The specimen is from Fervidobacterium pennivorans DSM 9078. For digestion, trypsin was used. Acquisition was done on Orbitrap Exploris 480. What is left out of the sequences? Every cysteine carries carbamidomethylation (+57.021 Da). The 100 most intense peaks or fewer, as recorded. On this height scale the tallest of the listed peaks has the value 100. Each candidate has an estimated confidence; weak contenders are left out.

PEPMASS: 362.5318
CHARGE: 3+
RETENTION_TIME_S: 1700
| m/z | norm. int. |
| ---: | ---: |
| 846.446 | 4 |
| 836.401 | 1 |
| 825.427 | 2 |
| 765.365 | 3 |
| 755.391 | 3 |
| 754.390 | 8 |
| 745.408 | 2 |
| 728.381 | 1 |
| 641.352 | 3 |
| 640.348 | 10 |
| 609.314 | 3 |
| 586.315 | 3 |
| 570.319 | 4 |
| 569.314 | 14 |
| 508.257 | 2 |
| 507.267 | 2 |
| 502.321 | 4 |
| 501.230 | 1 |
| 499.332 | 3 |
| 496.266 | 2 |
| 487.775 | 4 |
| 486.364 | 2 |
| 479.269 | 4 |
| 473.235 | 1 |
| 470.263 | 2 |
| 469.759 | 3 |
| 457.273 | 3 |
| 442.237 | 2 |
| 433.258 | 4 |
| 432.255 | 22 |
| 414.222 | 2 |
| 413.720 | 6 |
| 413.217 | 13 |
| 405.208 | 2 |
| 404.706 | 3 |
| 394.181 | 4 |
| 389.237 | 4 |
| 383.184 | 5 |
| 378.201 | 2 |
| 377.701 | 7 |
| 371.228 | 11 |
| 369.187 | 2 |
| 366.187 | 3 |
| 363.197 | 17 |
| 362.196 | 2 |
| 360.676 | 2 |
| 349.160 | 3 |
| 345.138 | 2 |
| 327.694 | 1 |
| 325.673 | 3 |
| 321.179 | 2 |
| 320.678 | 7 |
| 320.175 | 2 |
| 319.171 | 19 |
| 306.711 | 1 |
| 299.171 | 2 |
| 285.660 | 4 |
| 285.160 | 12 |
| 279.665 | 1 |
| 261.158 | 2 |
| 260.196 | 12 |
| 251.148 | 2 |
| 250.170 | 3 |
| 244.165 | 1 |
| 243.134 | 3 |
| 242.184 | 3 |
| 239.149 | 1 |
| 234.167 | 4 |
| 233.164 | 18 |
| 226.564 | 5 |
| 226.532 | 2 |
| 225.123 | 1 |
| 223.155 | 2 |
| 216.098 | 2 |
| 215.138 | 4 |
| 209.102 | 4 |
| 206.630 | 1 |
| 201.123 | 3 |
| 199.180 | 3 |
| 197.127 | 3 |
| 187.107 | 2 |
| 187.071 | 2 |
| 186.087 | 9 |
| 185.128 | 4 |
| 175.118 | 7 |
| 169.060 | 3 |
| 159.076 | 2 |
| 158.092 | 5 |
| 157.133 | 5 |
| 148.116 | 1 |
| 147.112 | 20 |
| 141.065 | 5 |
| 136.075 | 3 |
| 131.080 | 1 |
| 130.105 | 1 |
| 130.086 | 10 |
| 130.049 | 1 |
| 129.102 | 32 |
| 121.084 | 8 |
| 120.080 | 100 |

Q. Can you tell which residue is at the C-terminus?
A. Arginine, symbol R.

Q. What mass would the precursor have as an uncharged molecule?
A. Mass (neutral) 1084.574 Da, computed as (m/z − 1.00728) × 3.

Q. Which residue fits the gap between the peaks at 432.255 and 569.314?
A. Gap 137.059: histidine (H), residue mass 137.059.

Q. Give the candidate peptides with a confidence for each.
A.
  FLANAHIGSR: 0.99

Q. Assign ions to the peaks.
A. 120.080 imm. F, 121.084 imm. F M+1, 157.133 LA-28 internal, 158.092 y1-17, 175.118 y1, 185.128 LA internal, 186.087 AN internal, 209.102 AH internal, 223.155 HI-28 internal, 233.164 a2, 234.167 a2 M+1, 251.148 HI internal, 261.158 b2, 285.160 y5^2, 285.660 y5^2 M+1, 299.171 LAN internal, 319.171 y3, 320.175 y3 M+1, 320.678 y6^2, 321.179 y6^2 M+1, 369.187 y7-17^2, 377.701 y7^2, 378.201 y7^2 M+1, 394.181 ANAH internal, 404.706 y8-17^2, 405.208 y8-17^2 M+1, 413.217 y8^2, 413.720 y8^2 M+1, 414.222 y8^2 M+2, 432.255 y4, 433.258 y4 M+1, 469.759 y9^2, 470.263 y9^2 M+1, 569.314 y5, 570.319 y5 M+1, 640.348 y6, 641.352 y6 M+1, 754.390 y7, 755.391 y7 M+1, 825.427 y8

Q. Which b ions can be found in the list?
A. b2.

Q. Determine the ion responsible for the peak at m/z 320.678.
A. At m/z 320.678: y6^2, corresponding to the last 6 residues (AHIGSR), charge 2+.

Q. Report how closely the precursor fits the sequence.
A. The calculated value is m/z 362.5332, and the resulting error is -3.9 ppm.